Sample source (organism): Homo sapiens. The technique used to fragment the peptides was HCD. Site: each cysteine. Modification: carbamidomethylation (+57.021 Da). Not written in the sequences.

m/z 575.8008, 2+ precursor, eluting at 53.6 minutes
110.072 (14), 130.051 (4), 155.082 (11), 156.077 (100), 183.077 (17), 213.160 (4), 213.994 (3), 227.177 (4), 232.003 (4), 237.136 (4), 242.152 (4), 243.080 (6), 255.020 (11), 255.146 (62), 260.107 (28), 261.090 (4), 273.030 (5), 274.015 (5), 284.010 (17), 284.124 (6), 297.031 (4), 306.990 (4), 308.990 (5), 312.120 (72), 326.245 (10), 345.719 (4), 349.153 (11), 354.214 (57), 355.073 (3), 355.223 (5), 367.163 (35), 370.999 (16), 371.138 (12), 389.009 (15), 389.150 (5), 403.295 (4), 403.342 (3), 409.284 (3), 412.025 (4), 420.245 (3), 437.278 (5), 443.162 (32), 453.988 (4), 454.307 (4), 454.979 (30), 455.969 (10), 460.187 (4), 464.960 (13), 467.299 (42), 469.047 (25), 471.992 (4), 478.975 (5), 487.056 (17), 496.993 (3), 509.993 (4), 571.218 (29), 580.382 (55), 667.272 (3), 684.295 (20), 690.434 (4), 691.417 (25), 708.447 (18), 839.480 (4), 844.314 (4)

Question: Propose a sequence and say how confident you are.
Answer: [Gln->pyro-Glu]-QAEMQLLVVH
Match confidence: secure, 99%

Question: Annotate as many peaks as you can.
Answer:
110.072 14 immonium H
130.051 4 unknown
155.082 11 a2
156.077 100 y1
183.077 17 b2
213.160 4 internal-LV
213.994 3 unknown
227.177 4 internal-LL
232.003 4 unknown
237.136 4 y2-18
242.152 4 internal-QL
243.080 6 internal-EM-18
255.020 11 unknown
255.146 62 y2
260.107 28 internal-MQ
261.090 4 internal-EM
273.030 5 unknown
274.015 5 unknown
284.010 17 unknown
284.124 6 a3
297.031 4 unknown
306.990 4 unknown
308.990 5 unknown
312.120 72 b3
326.245 10 internal-LLV
345.719 4 unknown
349.153 11 unknown
354.214 57 y3
355.073 3 unknown
355.223 5 unknown
367.163 35 unknown
370.999 16 unknown
371.138 12 internal-EMQ-18
389.009 15 unknown
389.150 5 internal-EMQ
403.295 4 unknown
403.342 3 unknown
409.284 3 unknown
412.025 4 unknown
420.245 3 y7^2
437.278 5 unknown
443.162 32 b4
453.988 4 unknown
454.307 4 internal-QLLV
454.979 30 unknown
455.969 10 unknown
460.187 4 internal-AEMQ
464.960 13 unknown
467.299 42 y4
469.047 25 unknown
471.992 4 unknown
478.975 5 unknown
487.056 17 unknown
496.993 3 unknown
509.993 4 unknown
571.218 29 b5
580.382 55 y5
667.272 3 b6-17
684.295 20 unknown
690.434 4 unknown
691.417 25 y6-17
708.447 18 y6
839.480 4 y7
844.314 4 unknown